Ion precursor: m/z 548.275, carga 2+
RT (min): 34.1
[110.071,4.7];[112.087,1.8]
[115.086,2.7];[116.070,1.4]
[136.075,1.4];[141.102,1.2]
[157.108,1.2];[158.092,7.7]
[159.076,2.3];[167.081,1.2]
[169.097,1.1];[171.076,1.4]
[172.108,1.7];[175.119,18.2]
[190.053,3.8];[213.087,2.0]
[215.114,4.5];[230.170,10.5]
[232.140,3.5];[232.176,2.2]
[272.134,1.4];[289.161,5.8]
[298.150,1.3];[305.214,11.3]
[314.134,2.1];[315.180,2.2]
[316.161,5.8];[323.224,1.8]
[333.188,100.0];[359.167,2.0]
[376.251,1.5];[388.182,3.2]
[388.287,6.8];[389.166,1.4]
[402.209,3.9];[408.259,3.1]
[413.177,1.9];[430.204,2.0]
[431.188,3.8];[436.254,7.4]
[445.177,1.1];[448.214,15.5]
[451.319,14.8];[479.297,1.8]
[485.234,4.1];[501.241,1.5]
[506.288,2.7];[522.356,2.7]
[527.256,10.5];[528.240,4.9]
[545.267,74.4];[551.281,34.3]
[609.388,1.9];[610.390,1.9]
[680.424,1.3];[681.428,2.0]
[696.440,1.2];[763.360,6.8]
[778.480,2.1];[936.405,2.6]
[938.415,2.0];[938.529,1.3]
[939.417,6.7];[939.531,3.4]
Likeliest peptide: (+304.21)-MDPN(+0.98)TGR (0.99)
Mods: a TMTpro tag on the N-terminus and deamidation on N4
Elemental formula: C38[13C]7H75N11[15N]2O16S
Calculated mass: 1094.5351 Da
Share of listed intensity explained: 73%
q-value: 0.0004
Observed mass: 1094.535 Da
Order not fixed by the main ion series: none
Fragment assignments:
[110.071,4.7] ?;[112.087,1.8] R-NH3 immonium
[115.086,2.7] ?;[116.070,1.4] ?
[136.075,1.4] ?;[141.102,1.2] ?
[157.108,1.2] y1-H2O;[158.092,7.7] y1-NH3
[159.076,2.3] int TG;[167.081,1.2] ?
[169.097,1.1] ?;[171.076,1.4] ?
[172.108,1.7] ?;[175.119,18.2] y1
[190.053,3.8] ?;[213.087,2.0] int DP
[215.114,4.5] y2-NH3;[230.170,10.5] ?
[232.140,3.5] y2;[232.176,2.2] ?
[272.134,1.4] ?;[289.161,5.8] ?
[298.150,1.3] ?;[305.214,11.3] tag ion
[314.134,2.1] int PN(+0.98)T;[315.180,2.2] y3-H2O
[316.161,5.8] y3-NH3;[323.224,1.8] ?
[333.188,100.0] y3;[359.167,2.0] ?
[376.251,1.5] ?;[388.182,3.2] ?
[388.287,6.8] ?;[389.166,1.4] ?
[402.209,3.9] ?;[408.259,3.1] a1
[413.177,1.9] ?;[430.204,2.0] y4-H2O
[431.188,3.8] y4-NH3;[436.254,7.4] b1
[445.177,1.1] ?;[448.214,15.5] y4
[451.319,14.8] ?;[479.297,1.8] ?
[485.234,4.1] ?;[501.241,1.5] ?
[506.288,2.7] ?;[522.356,2.7] ?
[527.256,10.5] y5-H2O;[528.240,4.9] y5-NH3
[545.267,74.4] y5;[551.281,34.3] b2
[609.388,1.9] ?;[610.390,1.9] ?
[680.424,1.3] ?;[681.428,2.0] ?
[696.440,1.2] ?;[763.360,6.8] b4
[778.480,2.1] ?;[936.405,2.6] ?
[938.415,2.0] ?;[938.529,1.3] ?
[939.417,6.7] ?;[939.531,3.4] ?

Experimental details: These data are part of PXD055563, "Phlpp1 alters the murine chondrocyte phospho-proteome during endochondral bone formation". The specimen is from Mus musculus. Recorded for this sample: material: chondrocytes; extract: total protein (unenriched); fraction: 03. Protein cleavage by trypsin. Which instrument? Orbitrap Fusion Lumos.